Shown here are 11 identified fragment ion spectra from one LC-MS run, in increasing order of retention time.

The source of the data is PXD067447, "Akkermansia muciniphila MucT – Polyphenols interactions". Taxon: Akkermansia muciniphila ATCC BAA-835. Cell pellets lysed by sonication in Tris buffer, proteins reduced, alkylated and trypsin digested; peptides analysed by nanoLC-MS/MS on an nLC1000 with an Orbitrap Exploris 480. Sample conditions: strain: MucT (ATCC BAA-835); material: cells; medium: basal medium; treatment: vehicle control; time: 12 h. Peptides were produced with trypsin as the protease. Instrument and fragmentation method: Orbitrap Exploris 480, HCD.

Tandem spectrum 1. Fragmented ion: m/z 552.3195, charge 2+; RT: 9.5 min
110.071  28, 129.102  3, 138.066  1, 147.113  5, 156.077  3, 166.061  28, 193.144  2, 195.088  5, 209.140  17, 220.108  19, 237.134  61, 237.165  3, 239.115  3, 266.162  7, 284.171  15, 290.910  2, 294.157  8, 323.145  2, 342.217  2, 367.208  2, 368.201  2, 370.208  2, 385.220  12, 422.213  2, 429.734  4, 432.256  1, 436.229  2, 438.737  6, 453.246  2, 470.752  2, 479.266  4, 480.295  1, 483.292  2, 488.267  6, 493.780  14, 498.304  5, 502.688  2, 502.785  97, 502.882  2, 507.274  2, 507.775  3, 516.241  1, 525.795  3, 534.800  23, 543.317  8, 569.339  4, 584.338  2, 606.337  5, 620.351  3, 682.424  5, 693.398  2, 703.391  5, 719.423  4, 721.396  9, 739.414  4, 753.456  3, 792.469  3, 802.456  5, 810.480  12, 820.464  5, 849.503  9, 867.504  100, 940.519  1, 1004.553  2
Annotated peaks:
- immonium H, 110.071
- y1-H2O, 129.102
- y1, 147.113
- internal HG, 195.088
- a2, 209.140
- b2, 237.134
- internal TH, 239.115
- a3, 266.162
- y2, 284.171
- b3, 294.157
- internal HGGA, 323.145
- y3-H2O, 367.208
- y3, 385.220
- b5, 422.213
- b10^2, 479.266
- y4-H2O, 480.295
- y10-H2O^2, 493.780
- y4, 498.304
- y10^2, 502.785
- precursor-H2O^2, 543.317
- y5, 569.339
- b7, 606.337
- y6, 682.424
- b8, 719.423
- y7, 753.456
- y8-H2O, 792.469
- b9-H2O, 802.456
- y8, 810.480
- b9, 820.464
- y9-H2O, 849.503
- y9, 867.504
- y10, 1004.553
Best match: VHGGALALTHK, probability 99%
Chemical formula: C49H82N16O13 | Theoretical neutral mass: 1102.6247 Da | Protein match: Transcriptional regulator, DeoR family (Amuc_0468, B2UNT6)

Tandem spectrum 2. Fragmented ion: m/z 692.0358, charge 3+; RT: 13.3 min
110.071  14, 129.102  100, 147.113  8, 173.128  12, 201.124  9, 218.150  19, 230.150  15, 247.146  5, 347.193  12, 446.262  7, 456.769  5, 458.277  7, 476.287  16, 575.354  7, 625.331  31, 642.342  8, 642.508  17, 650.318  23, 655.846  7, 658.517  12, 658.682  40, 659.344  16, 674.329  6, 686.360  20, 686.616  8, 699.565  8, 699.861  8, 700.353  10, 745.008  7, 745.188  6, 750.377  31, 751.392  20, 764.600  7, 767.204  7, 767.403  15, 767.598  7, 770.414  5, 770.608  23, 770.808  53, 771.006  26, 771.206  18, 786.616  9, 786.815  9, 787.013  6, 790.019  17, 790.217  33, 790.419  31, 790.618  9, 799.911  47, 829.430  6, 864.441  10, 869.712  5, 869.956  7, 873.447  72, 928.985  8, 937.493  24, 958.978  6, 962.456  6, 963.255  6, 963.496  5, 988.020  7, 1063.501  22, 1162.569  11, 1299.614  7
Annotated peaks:
- immonium H, 110.071
- y1-H2O, 129.102
- y1, 147.113
- a2, 173.128
- b2, 201.124
- y2, 218.150
- y3, 347.193
- b8^2, 456.769
- b4-H2O, 458.277
- b4, 476.287
- b5, 575.354
- y17^3, 625.331
- y12^2, 650.318
- precursor-NH3^3, 686.360
- y14^2, 750.377
- y15^2, 799.911
- y16^2, 873.447
- b17^2, 928.985
- y17^2, 937.493
- y9, 962.456
- y18^2, 988.020
- y10, 1063.501
- y11, 1162.569
Best match: VTKFVTVHVTGGRTEDEAK, probability 99%
Chemical formula: C90H148N26O30 | Theoretical neutral mass: 2073.0855 Da | Protein match: Arginine biosynthesis bifunctional protein ArgJ (argJ, B2UKZ7)

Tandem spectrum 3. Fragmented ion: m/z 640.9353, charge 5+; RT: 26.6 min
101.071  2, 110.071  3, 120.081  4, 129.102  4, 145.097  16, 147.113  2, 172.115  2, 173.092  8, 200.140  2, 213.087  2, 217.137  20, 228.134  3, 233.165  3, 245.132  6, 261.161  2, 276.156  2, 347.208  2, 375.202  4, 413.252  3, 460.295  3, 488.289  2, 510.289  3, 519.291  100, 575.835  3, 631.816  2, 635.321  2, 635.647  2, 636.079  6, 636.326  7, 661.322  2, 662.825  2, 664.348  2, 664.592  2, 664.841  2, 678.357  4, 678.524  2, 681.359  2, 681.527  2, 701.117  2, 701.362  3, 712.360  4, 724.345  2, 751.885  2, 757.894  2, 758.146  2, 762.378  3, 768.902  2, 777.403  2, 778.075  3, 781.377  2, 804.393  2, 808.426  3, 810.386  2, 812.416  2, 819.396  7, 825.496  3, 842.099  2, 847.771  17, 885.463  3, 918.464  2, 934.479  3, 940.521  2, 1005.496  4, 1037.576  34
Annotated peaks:
- immonium Q, 101.071
- immonium F, 120.081
- y1-H2O, 129.102
- a2, 145.097
- y1, 147.113
- b2, 173.092
- internal GGL, 228.134
- y2, 276.156
- internal GGLF, 375.202
- y6, 661.322
- y13-H2O^2, 664.841
- y7, 762.378
- y8, 819.396
- y24^3, 847.771
- b27^3, 885.463
- y9, 918.464
- y26^3, 934.479
- y10, 1005.496
Best match: TAGGLFLPDTAKEKPQEAEVISVGTGGRDEK, probability 90%
Chemical formula: C138H226N38O49 | Theoretical neutral mass: 3199.6361 Da | Protein match: Co-chaperonin GroES (groES, B2UKV7)

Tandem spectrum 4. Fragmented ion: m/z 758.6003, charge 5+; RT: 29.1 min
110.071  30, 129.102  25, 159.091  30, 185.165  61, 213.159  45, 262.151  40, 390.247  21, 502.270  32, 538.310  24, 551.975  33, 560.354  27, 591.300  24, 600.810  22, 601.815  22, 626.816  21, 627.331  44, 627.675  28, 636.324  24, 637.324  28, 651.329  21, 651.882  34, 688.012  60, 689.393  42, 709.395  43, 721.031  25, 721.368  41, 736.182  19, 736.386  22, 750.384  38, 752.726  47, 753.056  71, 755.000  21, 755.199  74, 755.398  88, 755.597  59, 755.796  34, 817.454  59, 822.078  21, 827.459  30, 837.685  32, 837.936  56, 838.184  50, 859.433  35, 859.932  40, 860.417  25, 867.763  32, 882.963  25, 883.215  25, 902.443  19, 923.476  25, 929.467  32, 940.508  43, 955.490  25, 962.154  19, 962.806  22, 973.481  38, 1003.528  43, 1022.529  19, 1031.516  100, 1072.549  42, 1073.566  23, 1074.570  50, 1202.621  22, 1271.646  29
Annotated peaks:
- immonium H, 110.071
- y2, 262.151
- y14^3, 551.975
- b17^3, 637.324
- y11^2, 651.882
- y12^2, 709.395
- precursor-H2O^5, 755.000
- precursor-NH3^5, 755.199
- precursor-NH3^5 isotope, 755.398
- precursor-NH3^5 2nd isotope, 755.597
- precursor-NH3^5 3rd isotope, 755.796
- y21^3, 822.078
- y14^2, 827.459
- y22^3, 867.763
- y16^2, 940.508
- b17^2, 955.490
- y25^3, 962.154
Best match: LAEKHNVLVALHTDHCQPEHVDTFLRPLIAESR, probability 90%
Chemical formula: C167H266N50O49S | Theoretical neutral mass: 3787.9580 Da | Protein match: Fructose-bisphosphate aldolase (Amuc_0721, B2UQ23)
Probably mixed in: IVTDKSEEAVQAWQEAVSKR (3+, m/z 758.73): b2 213.159, y3 390.247, y5 560.354, y6 689.393, y7 817.454, b8 902.443, b9 973.481, y8 1003.528, b10 1072.549, y9 1074.570, b12 1271.646

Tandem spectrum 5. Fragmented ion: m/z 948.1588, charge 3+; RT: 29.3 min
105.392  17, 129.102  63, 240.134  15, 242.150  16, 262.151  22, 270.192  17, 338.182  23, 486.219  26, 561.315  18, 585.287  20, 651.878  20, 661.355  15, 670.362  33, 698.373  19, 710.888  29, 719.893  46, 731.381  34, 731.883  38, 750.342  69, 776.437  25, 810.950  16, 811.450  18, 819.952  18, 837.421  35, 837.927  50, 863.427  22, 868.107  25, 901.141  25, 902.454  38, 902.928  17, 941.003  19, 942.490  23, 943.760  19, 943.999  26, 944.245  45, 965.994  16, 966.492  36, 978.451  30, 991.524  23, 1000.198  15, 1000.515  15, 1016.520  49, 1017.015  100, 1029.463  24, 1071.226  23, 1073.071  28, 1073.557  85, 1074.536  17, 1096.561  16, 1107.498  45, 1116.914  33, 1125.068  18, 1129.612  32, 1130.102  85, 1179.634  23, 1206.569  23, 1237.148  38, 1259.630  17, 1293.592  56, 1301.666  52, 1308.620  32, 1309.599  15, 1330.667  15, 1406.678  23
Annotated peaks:
- b3, 242.150
- b5, 486.219
- b6, 585.287
- b7, 698.373
- y14^2, 731.381
- y14^2 isotope, 731.883
- b8, 811.450
- y16^2, 837.421
- y16^2 isotope, 837.927
- precursor-NH3^3, 942.490
- y18^2, 965.994
- y18^2 isotope, 966.492
- y19^2, 1016.520
- y19^2 isotope, 1017.015
- y20^2, 1073.071
- y21^2, 1129.612
Best match: AAVEDVLITKEPDWNGSGTLATGSVRR, probability 90%
Chemical formula: C122H200N36O42 | Theoretical neutral mass: 2841.4621 Da | Protein match: Hydroxymethylbilane synthase (Amuc_0090, B2ULP1)

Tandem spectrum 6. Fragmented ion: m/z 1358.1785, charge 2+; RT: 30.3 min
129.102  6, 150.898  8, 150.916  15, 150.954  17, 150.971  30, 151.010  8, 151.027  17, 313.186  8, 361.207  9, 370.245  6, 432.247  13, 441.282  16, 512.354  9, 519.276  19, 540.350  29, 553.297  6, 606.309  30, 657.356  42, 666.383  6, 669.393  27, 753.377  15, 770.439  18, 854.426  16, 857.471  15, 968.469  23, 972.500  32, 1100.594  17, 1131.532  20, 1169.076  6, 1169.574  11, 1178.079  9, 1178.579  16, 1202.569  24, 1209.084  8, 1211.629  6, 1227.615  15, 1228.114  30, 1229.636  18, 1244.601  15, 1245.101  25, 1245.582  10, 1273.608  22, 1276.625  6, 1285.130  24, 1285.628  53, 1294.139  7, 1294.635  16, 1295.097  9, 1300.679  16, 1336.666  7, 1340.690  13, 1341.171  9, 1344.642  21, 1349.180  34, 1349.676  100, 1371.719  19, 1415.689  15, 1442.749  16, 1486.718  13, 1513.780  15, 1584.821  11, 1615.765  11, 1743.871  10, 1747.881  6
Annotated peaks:
- y1-H2O, 129.102
- internal VAAA, 313.186
- y3, 361.207
- b4, 370.245
- y4, 432.247
- b5, 441.282
- a6, 512.354
- y5, 519.276
- b6, 540.350
- y6, 606.309
- b7, 669.393
- y7, 753.377
- b8, 770.439
- y8, 854.426
- b9, 857.471
- y9, 968.469
- b10, 972.500
- b11, 1100.594
- y10, 1131.532
- b24-H2O^2, 1169.076
- b24-NH3^2, 1169.574
- b24^2, 1178.079
- b24^2 isotope, 1178.579
- y11, 1202.569
- y24^2, 1209.084
- b12-H2O, 1211.629
- b25^2, 1227.615
- b25^2 isotope, 1228.114
- b12, 1229.636
- y25^2, 1244.601
- y25^2 isotope, 1245.101
- y12, 1273.608
- b26-NH3^2, 1276.625
- b26^2, 1285.130
- y26-NH3^2, 1285.628
- y26^2, 1294.139
- y26^2 isotope, 1294.635
- b13, 1300.679
- y13, 1344.642
- precursor-H2O^2, 1349.180
- precursor-NH3^2, 1349.676
- b14, 1371.719
- y14, 1415.689
- b15, 1442.749
- y15, 1486.718
- b16, 1513.780
- b17, 1584.821
- y16, 1615.765
- y17, 1743.871
- b18, 1747.881
Best match: KVAAAVETSDKEAAAAAYNTFSSAVDK, probability 99%
Chemical formula: C117H187N31O43 | Theoretical neutral mass: 2714.3399 Da | Protein match: Small ribosomal subunit protein bS20 (rpsT, B2UM23)

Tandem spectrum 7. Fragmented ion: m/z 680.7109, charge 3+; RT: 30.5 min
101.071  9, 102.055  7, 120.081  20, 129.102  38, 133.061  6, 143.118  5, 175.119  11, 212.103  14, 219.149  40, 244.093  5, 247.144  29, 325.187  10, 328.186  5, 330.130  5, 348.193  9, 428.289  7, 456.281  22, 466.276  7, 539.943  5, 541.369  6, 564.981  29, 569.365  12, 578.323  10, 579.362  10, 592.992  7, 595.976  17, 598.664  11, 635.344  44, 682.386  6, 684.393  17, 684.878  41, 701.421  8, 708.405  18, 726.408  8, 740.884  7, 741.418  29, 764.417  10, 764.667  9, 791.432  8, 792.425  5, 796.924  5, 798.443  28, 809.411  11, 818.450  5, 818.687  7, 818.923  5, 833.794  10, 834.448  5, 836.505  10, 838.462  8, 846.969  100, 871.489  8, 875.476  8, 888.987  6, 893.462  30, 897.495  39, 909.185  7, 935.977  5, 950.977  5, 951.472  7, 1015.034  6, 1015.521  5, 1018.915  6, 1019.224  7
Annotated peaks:
- immonium Q, 101.071
- immonium F, 120.081
- y1, 175.119
- internal PN, 212.103
- a2, 219.149
- b2, 247.144
- internal PNL, 325.187
- b3, 348.193
- y15^3, 564.981
- y10^2, 578.323
- y16^3, 598.664
- y11^2, 635.344
- y12^2, 684.878
- y6-NH3, 726.408
- y13^2, 741.418
- y14^2, 798.443
- y15-NH3^2, 838.462
- y15^2, 846.969
- y16-NH3^2, 888.987
- y16^2, 897.495
Best match: FVTPNLVNGNQLPARPFR, probability 90%
Chemical formula: C93H146N28O24 | Theoretical neutral mass: 2039.1065 Da | Protein match: Sialate O-acetylesterase domain-containing protein (Amuc_0454, B2UNI0)

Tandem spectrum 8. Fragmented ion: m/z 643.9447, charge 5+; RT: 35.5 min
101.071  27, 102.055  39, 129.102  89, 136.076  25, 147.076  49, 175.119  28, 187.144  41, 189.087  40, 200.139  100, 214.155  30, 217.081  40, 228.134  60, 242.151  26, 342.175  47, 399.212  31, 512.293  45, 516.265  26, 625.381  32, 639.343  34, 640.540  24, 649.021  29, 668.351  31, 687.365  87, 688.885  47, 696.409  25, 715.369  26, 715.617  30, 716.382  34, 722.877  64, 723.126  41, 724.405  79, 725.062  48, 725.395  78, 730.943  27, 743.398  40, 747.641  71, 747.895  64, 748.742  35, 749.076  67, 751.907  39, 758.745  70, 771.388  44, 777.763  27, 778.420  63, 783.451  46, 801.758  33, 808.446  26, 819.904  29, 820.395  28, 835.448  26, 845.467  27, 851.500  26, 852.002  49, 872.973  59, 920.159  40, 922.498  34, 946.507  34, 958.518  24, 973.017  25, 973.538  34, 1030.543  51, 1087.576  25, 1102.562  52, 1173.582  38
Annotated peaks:
- immonium Q, 101.071
- immonium E, 102.055
- immonium Y, 136.076
- y1, 175.119
- b3, 342.175
- y3, 399.212
- b5, 512.293
- y5, 625.381
- precursor-NH3^5, 640.540
- y17^3, 649.021
- y18^3, 687.365
- y6, 696.409
- y12^2, 716.382
- y19^3, 725.062
- y19^3 isotope, 725.395
- y13-NH3^2, 743.398
- y13^2, 751.907
- y20^3, 758.745
- y7, 783.451
- y21^3, 801.758
- y14^2, 808.446
- y22^3, 835.448
- y15^2, 872.973
- y16^2, 922.498
- y8, 946.507
- y17^2, 973.017
- y18^2, 1030.543
Best match: VNQIGSLTETLDTVELAKDNKYSAIISHR, probability 98%
Chemical formula: C139H231N39O48 | Theoretical neutral mass: 3214.6834 Da

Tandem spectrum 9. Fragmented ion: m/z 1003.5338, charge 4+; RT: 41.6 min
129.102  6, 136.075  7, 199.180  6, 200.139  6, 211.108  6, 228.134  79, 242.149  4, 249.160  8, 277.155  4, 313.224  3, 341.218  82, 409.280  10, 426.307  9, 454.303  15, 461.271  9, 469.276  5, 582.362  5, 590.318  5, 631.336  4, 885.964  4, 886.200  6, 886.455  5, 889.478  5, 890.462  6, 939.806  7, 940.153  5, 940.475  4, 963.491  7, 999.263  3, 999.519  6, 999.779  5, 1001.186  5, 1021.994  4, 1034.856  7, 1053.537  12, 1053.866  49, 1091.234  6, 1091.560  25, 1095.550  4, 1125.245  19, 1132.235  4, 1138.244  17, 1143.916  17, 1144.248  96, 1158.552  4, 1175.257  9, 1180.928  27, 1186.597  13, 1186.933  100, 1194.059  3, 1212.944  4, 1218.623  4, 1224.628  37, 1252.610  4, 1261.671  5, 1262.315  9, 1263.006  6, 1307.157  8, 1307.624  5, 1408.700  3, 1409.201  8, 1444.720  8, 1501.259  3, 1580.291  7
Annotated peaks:
- y1-H2O, 129.102
- immonium Y, 136.075
- a2, 200.139
- b2-NH3, 211.108
- b2, 228.134
- internal LAG, 242.149
- a3, 313.224
- b3, 341.218
- a4, 426.307
- b4, 454.303
- y4, 461.271
- internal NLIQ, 469.276
- b5, 582.362
- y5, 590.318
- y7, 889.478
- y29^3, 1053.537
- y30^3, 1091.234
- y32^3, 1143.916
- y33^3, 1186.597
- y25^2, 1408.700
- y25^2 isotope, 1409.201
Best match: LNLIQGTLGTLAGFPTRVAGEKLGNGNYHEWIEGKEK, probability 90%
Chemical formula: C180H284N50O54 | Theoretical neutral mass: 4010.1014 Da | Protein match: Glycosyl hydrolase family 109 protein 1 (Amuc_0017, B2UL75)

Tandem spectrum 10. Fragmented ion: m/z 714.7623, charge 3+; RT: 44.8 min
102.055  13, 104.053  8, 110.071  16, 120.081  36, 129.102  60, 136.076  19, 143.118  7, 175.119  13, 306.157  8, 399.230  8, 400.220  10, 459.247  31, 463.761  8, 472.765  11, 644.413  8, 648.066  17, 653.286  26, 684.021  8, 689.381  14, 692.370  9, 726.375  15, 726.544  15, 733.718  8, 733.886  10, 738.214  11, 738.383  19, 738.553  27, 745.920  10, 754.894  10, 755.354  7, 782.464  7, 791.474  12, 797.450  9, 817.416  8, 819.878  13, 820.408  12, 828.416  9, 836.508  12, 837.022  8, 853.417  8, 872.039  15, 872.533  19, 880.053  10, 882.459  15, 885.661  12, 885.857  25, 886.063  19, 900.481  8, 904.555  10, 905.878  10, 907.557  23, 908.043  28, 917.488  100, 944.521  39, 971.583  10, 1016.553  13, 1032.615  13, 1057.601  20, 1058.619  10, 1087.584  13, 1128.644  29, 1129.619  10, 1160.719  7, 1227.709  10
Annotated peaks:
- immonium E, 102.055
- immonium F, 120.081
- y1, 175.119
- b4, 400.220
- y5, 644.413
- y17^3, 648.066
- y6, 791.474
- y14^2, 836.508
- y15^2, 872.039
- y15^2 isotope, 872.533
- y7, 904.555
- y16^2, 907.557
- y17^2, 971.583
- y8, 1032.615
- y9, 1160.719
Best match: AEKAALEGLVKQLFVELKR, probability 99%
Chemical formula: C98H168N26O27 | Theoretical neutral mass: 2141.2572 Da | Protein match: Tetratricopeptide TPR_2 repeat protein (Amuc_0544, B2UP12)
Probably mixed in: TRLPLDTFIAVPQEAFGLR (3+, m/z 715.40): y6 692.370, b7 797.450, y8 917.488, b8 944.521, y9 1016.553, b9 1057.601, y10 1087.584, b10 1128.644, b11 1227.709

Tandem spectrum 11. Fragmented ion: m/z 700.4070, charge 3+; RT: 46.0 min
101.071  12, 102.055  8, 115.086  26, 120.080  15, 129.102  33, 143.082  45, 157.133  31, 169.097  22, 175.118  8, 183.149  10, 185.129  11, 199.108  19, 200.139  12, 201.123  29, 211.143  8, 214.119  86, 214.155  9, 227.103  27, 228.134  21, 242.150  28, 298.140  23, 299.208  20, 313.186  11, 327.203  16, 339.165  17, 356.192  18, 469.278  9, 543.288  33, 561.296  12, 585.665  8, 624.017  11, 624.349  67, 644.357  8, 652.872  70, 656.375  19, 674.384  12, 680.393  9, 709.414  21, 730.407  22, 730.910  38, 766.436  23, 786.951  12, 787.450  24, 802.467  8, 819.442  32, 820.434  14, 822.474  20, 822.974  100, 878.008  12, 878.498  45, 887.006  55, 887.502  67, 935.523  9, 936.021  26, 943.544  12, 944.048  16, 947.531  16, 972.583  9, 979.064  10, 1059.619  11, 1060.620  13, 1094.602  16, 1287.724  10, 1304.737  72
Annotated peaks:
- immonium Q, 101.071
- a2, 115.086
- immonium F, 120.080
- y1-H2O, 129.102
- b2, 143.082
- internal AI-CO, 157.133
- internal LP-CO, 183.149
- internal AI, 185.129
- y2-H2O, 200.139
- y2-NH3, 201.123
- internal LP, 211.143
- b3, 214.119
- internal IQ-CO, 214.155
- internal LN, 228.134
- internal IQ, 242.150
- a4, 299.208
- internal AIQ, 313.186
- b4, 327.203
- internal QLN, 356.192
- internal IQLN, 469.278
- y6, 543.288
- y12-NH3^2, 644.357
- y12^2, 652.872
- y7, 656.375
- y13^2, 709.414
- y14^2, 766.436
- y8, 819.442
- y15^2, 822.974
- y16-NH3^2, 878.498
- y16^2, 887.006
- y16^2 isotope, 887.502
- y17^2, 943.544
- y17^2 isotope, 944.048
- y9, 947.531
- y18^2, 979.064
- y10, 1094.602
- y12, 1304.737
Best match: AAAIQLNLPLFKYLGGPNAK, probability 99%
Chemical formula: C99H159N25O25 | Theoretical neutral mass: 2098.1939 Da
Probably mixed in: DLPEAITADISGLKLGESLR (3+, m/z 700.05): y1 175.118, y5 561.296, y6 674.384, y9 972.583, y10 1059.619, y12 1287.724